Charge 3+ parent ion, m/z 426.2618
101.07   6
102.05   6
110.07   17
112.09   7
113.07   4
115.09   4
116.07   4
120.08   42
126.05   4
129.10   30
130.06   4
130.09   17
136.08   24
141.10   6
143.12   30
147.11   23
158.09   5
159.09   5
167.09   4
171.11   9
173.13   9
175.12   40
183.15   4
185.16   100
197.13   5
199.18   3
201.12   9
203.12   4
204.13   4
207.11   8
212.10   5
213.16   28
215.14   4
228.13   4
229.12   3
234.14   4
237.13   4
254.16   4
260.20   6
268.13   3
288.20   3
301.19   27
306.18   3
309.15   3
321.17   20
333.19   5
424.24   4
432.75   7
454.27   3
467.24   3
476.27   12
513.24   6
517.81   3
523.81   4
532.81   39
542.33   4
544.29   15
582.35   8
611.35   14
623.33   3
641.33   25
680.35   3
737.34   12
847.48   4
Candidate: LVISPRPPIER
Confidence: 0.50
Could also be: LVISPRPPLER - 0.50
Measured neutral mass: 1275.764 Da
Annotation for the first candidate:
y1 +R 175.12
y5 611.35
y5++ 306.18
y7++ +PR 432.75
y8++ +S 476.27
y9++ +I 532.81
y10++ +V 582.35
b2 +LV 213.16
y1-NH3 158.09
y7-NH3 847.48
y7-NH3++ 424.24
y9-H2O++ 523.81
a2 185.16
internal-ISPR 454.27
Imm-E 102.05
Imm-R-NH3 112.09

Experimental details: Enzyme used for proteolysis: trypsin. Acquisition: HCD on Q Exactive HF.